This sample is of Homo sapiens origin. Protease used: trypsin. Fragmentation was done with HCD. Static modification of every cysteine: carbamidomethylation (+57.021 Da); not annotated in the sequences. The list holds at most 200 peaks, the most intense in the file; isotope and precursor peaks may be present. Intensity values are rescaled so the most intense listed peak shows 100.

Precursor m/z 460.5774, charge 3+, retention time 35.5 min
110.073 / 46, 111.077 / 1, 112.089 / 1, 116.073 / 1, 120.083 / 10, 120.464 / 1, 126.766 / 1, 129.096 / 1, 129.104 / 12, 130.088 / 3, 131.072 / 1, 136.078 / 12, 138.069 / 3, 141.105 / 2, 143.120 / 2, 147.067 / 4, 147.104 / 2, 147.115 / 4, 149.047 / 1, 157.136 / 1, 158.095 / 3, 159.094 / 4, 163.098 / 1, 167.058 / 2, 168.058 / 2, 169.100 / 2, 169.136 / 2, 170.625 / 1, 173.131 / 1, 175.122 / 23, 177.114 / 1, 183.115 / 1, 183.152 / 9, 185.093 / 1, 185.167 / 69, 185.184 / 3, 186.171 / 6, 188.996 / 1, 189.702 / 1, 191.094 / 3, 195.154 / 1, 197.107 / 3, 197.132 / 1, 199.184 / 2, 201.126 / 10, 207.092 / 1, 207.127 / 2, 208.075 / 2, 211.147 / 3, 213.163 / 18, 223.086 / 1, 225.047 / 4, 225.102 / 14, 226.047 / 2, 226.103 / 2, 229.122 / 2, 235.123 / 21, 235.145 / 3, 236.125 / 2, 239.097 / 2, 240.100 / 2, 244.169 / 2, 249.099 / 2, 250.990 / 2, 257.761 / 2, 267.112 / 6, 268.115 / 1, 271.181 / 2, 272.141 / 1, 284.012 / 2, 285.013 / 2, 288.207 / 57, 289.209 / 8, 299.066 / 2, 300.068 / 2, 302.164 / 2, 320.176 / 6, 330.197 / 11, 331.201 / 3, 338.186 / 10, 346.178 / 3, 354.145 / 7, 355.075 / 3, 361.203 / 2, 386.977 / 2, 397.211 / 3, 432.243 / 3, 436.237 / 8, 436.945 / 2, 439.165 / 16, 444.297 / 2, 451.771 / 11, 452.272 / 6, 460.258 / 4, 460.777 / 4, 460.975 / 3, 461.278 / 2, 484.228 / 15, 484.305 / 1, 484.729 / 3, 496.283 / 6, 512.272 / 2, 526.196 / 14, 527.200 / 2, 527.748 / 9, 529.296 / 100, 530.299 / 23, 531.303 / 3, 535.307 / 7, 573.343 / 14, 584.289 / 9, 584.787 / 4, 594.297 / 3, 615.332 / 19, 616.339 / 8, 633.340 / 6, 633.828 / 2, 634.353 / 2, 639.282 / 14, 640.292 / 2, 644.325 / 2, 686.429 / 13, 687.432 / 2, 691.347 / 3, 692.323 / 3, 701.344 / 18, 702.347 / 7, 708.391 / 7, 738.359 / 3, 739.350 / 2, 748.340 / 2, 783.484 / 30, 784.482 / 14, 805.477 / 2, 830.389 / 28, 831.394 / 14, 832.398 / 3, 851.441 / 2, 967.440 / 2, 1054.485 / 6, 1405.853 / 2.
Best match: LVISHEGDPAWR (firm, 99%)
Modified residues: none
Precursor error: +8.0 ppm
Taxon: Homo sapiens
Order not shown by the fragments: none
Peak labels:
* 529.30 = y4+
* 185.17 = a2+
* 110.07 = immonium H
* 830.39 = y7+
* 530.30 = y4+ 13C
* 175.12 = y1+
* 213.16 = b2+
* 701.34 = y6+
* 439.17 = int(HEGD)
* 484.23 = y8++
* 225.10 = int(SH)
* 831.39 = y7+ 13C
* 201.13 = int(IS)
* 338.19 = int(ISH)
* 584.29 = y10++
* 527.75 = y9++
* 354.15 = int(SHE)
* 702.35 = y6+ 13C
* 267.11 = int(HE)
* 1054.49 = y9+
* 320.18 = int(ISH-H2O)
* 186.17 = a2+ 13C
* 584.79 = y10++ 13C
* 159.09 = immonium W
* 832.40 = y7+ 13C2
* 594.30 = b11-H2O++
* 158.10 = y1-NH3+
* 484.73 = y8++ 13C
* 432.24 = y3+
* 531.30 = y4+ 13C2
* 197.11 = int(SH-CO)
* 967.44 = y8+
* 644.33 = y5+
* 633.83 = y11++
* 851.44 = b8+
* 169.10 = int(PA)
* 141.11 = int(PA-CO)
* 361.20 = y2+
* 249.10 = int(HE-H2O)
* 512.27 = y4-NH3+
* 268.12 = int(HE) 13C
* 183.12 = int(IS-H2O)
* 173.13 = int(IS-CO)
* 112.09 = immonium R-NH3
* 111.08 = immonium H 13C
* 207.09 = int(SH-H2O)
* 195.15 = b2-H2O+